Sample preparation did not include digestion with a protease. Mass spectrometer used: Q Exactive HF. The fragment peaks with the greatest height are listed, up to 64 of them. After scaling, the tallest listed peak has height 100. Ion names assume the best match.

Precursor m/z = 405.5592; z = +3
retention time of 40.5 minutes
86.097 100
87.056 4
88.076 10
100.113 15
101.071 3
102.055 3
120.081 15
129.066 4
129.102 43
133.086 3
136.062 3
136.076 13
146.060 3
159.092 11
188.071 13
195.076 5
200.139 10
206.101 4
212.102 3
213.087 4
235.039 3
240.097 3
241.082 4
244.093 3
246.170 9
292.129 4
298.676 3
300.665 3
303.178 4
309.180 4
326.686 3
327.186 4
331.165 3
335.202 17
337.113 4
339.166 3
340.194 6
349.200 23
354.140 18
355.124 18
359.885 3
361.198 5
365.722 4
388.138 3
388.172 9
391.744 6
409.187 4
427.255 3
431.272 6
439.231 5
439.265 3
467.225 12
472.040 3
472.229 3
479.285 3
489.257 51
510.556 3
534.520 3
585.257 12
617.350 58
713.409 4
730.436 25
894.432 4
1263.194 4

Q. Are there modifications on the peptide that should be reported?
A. Negative.

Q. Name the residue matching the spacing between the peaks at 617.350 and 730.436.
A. The spacing comes out at 113.086. That corresponds to leucine or isoleucine (L/I), residue mass 113.084.

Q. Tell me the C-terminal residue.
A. It is tryptophan (W).

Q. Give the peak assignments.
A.
y2 +RW: 361.20
y3 +Q: 489.26
y4 +K: 617.35
y4^2: 309.18
y5 +L: 730.44
y5^2: 365.72
y7^2 +NL: 479.29
y3-17: 472.23
y4-17^2: 300.67
y5-17: 713.41
b2-18: 240.10
b2-17: 241.08
b3-18: 354.14
b3-17: 355.12
b4-18: 467.23
a1: 101.07
int. EN: 244.09
imm. L/I: 86.10
imm. N: 87.06
imm. E: 102.06
imm. W: 159.09

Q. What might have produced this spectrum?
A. QENLLKQRW
Confidence in the match: secure
Other possibilities: none found

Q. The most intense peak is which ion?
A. At m/z 86.097: imm. L/I, corresponding to the immonium ion of leucine or isoleucine.

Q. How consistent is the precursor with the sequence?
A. Theory gives m/z 405.5595; the error is then -0.8 ppm.

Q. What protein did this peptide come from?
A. Trichoplein keratin filament-binding protein (TCHP, Q9BT92), residues 241 to 249.

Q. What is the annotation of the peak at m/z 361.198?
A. mz=361.198; ion=y2; description=the last 2 residues (RW), charge 1+